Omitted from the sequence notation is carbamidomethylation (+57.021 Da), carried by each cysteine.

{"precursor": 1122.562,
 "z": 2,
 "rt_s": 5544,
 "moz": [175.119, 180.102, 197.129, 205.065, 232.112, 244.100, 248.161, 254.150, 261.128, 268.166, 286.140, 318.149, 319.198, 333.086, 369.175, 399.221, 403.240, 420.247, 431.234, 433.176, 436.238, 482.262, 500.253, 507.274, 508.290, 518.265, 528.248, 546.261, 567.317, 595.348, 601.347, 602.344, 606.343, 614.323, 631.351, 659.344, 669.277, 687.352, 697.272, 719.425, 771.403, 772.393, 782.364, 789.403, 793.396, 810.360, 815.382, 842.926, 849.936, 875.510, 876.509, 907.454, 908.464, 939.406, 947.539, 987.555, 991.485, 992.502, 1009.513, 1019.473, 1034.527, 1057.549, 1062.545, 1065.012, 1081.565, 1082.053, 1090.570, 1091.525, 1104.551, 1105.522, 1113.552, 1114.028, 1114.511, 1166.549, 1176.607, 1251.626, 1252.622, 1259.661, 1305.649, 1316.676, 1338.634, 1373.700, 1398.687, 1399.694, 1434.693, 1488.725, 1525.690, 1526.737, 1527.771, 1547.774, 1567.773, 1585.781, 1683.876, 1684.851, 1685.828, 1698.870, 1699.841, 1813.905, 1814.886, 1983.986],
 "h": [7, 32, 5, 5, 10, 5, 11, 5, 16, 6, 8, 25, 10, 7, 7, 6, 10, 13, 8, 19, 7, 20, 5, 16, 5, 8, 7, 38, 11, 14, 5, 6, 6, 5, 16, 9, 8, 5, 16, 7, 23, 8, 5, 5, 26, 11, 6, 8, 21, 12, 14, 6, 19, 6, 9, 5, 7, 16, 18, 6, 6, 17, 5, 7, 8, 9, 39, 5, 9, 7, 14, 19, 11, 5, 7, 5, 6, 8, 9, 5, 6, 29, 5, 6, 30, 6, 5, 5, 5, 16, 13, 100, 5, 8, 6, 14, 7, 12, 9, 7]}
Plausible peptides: {"IM[+15.9949]GLDLPDGGHLTHGFFTATK": 0.99}
Modified residues: oxidation on M2 | Molecular formula: C101H154N26O30S | Monoisotopic mass: 2243.1045 Da | Bonds covered: 16 of 20 | From protein: Serine hydroxymethyltransferase (692975, Q2F5L3) | Position in protein: 122-142 | Neutral mass: 2243.109 Da | Stretches of unproven order: I1-M2, H11-L12, G15-F16, T20-K21
Annotated peaks: b2-CH4SO 197.129, internal-M[+15.9949]G 205.065, y2 248.161, b3-CH4SO 254.150, b2 261.128, internal-GLD 286.140, b3 318.149, y3 319.198, a4 403.240, y4 420.247, b4 431.234, internal-M[+15.9949]GLD 433.176, b5-CH4SO 482.262, a5 518.265, b5-H2O 528.248, b5 546.261, y5 567.317, b6-CH4SO 595.348, a6 631.351, b6 659.344, y13++ 687.352, y7 771.403, y15++ 793.396, y16++ 849.936, y17++ 907.454, y8 908.464, y19++ 992.502, y9 1009.513, parent-CH4SO++ 1090.570, parent-H2O++ 1113.552, y11 1259.661, y12 1316.676, y13 1373.700, y14 1488.725, y15-H2O 1567.773, y15 1585.781, y16 1698.870, y17 1813.905, y19 1983.986

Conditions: The sample was obtained from Bombyx mori. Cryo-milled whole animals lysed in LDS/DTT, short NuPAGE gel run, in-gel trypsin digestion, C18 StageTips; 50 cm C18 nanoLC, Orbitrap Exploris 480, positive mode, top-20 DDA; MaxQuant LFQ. Sample conditions: material: whole animal; time: pupa, day 3 post-pupation; stage: pupa. Proteins were digested with trypsin. Acquired on Orbitrap Exploris 480 with HCD.